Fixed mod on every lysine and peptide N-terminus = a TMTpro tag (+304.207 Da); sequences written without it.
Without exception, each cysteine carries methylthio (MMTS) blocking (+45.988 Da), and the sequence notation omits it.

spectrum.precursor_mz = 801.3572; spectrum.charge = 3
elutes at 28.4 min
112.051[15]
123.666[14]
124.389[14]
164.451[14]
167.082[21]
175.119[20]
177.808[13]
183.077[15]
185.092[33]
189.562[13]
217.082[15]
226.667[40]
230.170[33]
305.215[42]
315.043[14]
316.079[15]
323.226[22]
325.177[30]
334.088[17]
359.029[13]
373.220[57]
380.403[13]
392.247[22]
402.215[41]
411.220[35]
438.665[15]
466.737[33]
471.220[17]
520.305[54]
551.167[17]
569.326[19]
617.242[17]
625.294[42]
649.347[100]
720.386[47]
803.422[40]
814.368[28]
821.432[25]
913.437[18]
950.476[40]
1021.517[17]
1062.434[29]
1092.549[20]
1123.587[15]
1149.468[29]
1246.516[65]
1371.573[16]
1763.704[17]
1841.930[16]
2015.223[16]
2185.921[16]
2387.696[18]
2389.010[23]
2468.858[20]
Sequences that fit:
  SQEATEAAPSCVGDM[+15.9949]ADTPR - confident
Molecular formula: C89[13C]7H157N25[15N]2O38S3
Theoretical neutral mass: 2401.0521 Da
Matched intensity: 50%
Bond coverage: 10 of 19
Protein: Septin-9 (SEPTIN9, Q9UHD8)
Location: 238-257
Protein's organism: Homo sapiens
Observed mass: 2401.050 Da
Order not shown by the fragments: P9-D17, T18-P19
Annotation: 175.12 -> y1 | 305.22 -> cleaved tag | 316.08 -> PSC-H2O internal | 334.09 -> PSC internal | 373.22 -> y3 | 392.25 -> b1 | 471.22 -> y4-NH3 | 520.31 -> b2 | 649.35 -> b3 | 720.39 -> b4 | 803.42 -> b5-H2O | 814.37 -> y8-CH4SO | 821.43 -> b5 | 913.44 -> y9-CH4SO | 950.48 -> b6 | 1021.52 -> b7 | 1062.43 -> y10-CH4SO | 1092.55 -> b8 | 1149.47 -> y11-CH4SO | 1246.52 -> y12-CH4SO

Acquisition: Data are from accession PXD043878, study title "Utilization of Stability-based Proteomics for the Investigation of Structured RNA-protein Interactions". The sample originates from Homo sapiens. Sample details: strain: LNCaP; material: nuclear lysate. Digested with trypsin. The measurements used Orbitrap Exploris 480 as the mass spectrometer and HCD for fragmentation.